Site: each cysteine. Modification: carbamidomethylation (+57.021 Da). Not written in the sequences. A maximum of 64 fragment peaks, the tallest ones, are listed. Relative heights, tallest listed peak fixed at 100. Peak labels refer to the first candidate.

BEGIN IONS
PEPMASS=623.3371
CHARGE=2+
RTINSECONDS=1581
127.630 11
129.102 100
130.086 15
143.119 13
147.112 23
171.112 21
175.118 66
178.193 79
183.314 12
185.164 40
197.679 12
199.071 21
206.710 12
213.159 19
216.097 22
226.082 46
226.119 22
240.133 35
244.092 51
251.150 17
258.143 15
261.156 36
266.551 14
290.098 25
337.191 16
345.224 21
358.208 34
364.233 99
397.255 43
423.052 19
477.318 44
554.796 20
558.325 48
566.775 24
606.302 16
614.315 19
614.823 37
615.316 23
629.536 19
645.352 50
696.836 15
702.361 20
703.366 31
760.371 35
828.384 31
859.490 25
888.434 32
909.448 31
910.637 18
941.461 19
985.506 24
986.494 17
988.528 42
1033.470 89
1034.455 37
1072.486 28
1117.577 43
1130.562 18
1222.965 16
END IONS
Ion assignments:
129.102,y1-H2O
130.086,y1-NH3
147.112,y1
240.133,b2-H2O
258.143,b2
261.156,y2
558.325,y5
614.823,parent-NH3++
645.352,y6
859.490,y8
985.506,b9
988.528,y9
1117.577,y10
Candidates, best first:
  KEETISPSLNK - 99%
Molecular formula: C53H92N14O20
Precursor error: -1.3 ppm
Matched intensity: 27%
Cleavages seen: 7 of 10
Protein match: Transient receptor potential cation channel subfamily M member 1 (TRPM1, Q7Z4N2)
Organism: Homo sapiens
Precursor neutral mass: 1244.660 Da
Stretches of unproven order: T4-I5, P7-L9

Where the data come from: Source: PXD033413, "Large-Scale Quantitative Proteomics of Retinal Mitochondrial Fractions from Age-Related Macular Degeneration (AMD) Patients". Biological source: Homo sapiens. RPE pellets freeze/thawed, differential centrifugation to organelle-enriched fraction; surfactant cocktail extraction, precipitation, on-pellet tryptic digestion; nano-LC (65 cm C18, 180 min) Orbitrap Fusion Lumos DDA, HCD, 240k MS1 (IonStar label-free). The peptides come from proteins digested with trypsin. MS instrument: Orbitrap Fusion Lumos.